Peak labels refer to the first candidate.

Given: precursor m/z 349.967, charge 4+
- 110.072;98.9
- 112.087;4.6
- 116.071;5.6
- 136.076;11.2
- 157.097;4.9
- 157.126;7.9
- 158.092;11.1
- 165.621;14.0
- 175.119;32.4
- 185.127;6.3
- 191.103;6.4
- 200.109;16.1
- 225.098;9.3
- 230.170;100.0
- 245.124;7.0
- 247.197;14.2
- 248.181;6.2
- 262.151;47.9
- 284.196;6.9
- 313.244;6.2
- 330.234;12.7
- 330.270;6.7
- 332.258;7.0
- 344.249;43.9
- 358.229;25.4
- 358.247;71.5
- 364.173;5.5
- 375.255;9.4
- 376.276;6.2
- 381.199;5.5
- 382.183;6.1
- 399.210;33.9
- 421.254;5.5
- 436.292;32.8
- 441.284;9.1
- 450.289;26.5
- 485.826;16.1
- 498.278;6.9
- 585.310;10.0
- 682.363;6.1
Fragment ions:
110.072,imm H
112.087,imm R-NH3
158.092,y1-NH3
175.119,y1
191.103,y3-H2O++
200.109,y3++
225.098,int(HS)
230.170,whole tag
245.124,y2-NH3
262.151,y2
330.234,a1
358.229,b1
358.247,b2++
381.199,y3-H2O
382.183,y3-NH3
399.210,y3
441.284,b4-H2O++
450.289,b4++
498.278,y4
585.310,y5
682.363,y6
Proposed peptide: [TMT6plex]-QK[TMT6plex]PSVHSR (very high)
PTMs: a TMT 6/10/11-plex tag on the N-terminus and a TMT 6/10/11-plex tag on K2; Elemental formula: C55[13C]8H107N17[15N]2O16; Calculated mass: 1395.8352 Da; Cleavages seen: 7 of 7; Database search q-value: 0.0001; Source protein: YTH domain-containing protein 1 (YTHDC1, Q96MU7); Protein positions: 60-67; Organism: Homo sapiens

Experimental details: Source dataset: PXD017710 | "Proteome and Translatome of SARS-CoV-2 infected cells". In terms of species, the sample is from Homo sapiens. Recorded for this sample: run type: fraction series; material: cells; fraction: 8. Protease: trypsin. Run on Q Exactive HF, fragmented with HCD.